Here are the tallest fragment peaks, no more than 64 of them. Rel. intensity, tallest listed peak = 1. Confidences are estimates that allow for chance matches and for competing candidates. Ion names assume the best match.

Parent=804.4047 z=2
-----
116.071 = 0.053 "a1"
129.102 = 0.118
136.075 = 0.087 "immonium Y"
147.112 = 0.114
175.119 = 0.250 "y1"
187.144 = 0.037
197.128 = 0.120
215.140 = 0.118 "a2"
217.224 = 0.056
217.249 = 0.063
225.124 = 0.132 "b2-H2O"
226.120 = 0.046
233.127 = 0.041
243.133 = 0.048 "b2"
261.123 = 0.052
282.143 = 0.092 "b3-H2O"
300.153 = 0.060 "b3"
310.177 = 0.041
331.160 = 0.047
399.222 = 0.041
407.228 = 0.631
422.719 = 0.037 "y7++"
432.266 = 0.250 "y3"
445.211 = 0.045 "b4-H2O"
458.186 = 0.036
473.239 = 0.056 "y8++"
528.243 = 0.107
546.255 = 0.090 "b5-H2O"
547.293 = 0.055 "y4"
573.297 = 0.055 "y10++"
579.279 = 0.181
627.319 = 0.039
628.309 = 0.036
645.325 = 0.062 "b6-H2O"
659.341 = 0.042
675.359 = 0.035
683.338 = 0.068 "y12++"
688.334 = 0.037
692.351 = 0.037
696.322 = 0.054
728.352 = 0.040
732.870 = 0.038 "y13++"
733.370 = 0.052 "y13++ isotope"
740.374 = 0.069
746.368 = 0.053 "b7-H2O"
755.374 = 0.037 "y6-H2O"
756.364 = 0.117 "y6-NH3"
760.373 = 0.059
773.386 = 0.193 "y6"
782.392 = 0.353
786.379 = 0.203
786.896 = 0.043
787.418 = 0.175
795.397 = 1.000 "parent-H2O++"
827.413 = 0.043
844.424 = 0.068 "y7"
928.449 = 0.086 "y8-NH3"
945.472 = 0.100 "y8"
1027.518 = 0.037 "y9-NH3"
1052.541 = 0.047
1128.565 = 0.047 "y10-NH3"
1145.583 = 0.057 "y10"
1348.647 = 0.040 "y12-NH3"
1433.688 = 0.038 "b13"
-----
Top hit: [Acetyl]-TVGYTVTAPEDTRR (0.85)
Mods: acetylation on the N-terminus; Monoisotopic mass: 1606.7951 Da; Bonds covered: 10 of 13; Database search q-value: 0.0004; From protein: Phosphomannomutase 2 (Pmm2, Q9Z2M7); Organism: Mus musculus; Measured neutral mass: 1606.795 Da; Residues whose order the peaks leave open: T5-V6, P9-E10, T12-R13

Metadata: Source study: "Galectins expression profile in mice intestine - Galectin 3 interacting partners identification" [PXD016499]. organism=Mus musculus. Digestion was done with trypsin. Spectra were acquired by HCD fragmentation.